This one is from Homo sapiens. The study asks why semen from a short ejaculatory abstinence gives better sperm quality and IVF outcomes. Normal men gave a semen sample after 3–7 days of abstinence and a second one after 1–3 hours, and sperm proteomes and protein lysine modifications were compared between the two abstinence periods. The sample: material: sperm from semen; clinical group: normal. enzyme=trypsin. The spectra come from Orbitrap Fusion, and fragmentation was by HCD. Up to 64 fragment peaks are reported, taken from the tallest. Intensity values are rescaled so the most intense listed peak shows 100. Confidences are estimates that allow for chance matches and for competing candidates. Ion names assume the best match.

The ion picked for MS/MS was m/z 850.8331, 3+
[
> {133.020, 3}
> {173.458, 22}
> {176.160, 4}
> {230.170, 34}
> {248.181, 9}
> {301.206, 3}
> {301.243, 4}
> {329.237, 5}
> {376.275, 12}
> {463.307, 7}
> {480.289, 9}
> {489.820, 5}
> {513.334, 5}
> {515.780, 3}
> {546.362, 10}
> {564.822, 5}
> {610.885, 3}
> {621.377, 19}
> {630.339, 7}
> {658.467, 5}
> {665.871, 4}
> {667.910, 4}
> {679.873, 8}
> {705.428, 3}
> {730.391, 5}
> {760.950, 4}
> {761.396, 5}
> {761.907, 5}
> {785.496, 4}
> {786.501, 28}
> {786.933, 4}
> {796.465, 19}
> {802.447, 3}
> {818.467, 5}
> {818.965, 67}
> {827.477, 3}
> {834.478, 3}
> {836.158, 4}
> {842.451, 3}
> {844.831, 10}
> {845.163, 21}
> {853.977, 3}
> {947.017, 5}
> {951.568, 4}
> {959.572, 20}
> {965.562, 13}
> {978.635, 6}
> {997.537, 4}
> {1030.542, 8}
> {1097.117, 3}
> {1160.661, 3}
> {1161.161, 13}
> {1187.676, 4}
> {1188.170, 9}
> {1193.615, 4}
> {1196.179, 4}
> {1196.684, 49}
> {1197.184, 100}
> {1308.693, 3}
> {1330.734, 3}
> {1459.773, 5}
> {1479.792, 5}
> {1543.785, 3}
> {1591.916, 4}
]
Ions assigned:
  376.275 y1 +K(+229.16)
  463.307 y2 +S
  621.377 y4 +GT
  978.635 y5 +K(+229.16)
  489.820 y5^2
  546.362 y6^2 +L
  610.885 y7^2 +E
  667.910 y8^2 +N
  760.950 y9^2 +W
  1591.916 y10 +A
  796.465 y10^2
  853.977 y11^2 +D
  947.017 y12^2 +W
  301.206 b1 +(+229.16)-A
  658.467 b2 +K(+229.16)
  959.572 b4 +WD
  480.289 b4^2
  1330.734 b7 +AWN
  665.871 b7^2
  1459.773 b8 +E
  730.391 b8^2
  786.933 b9^2 +L
  965.562 b10^2 +K(+229.16)
  844.831 precursor-H2O^3
  845.163 precursor-NH3^3
  230.170 intact tag
Top hit: (+229.16)-AK(+229.16)WDAWNELK(+229.16)GTSK(+229.16)
Est. probability: 99%
PTMs: a TMT 6/10/11-plex tag on the N-terminus, a TMT 6/10/11-plex tag on K2, a TMT 6/10/11-plex tag on K10 and a TMT 6/10/11-plex tag on K14
Calculated monoisotopic mass: 2549.4777 Da
Precursor mass error: -0.1 ppm
Share of listed intensity explained: 36%
Bonds covered: 12 of 13
Protein match: Acyl-CoA-binding protein (DBI, P07108)
Residues: 54-67
Measured neutral mass: 2549.477 Da
Order taken from the database: G11-T12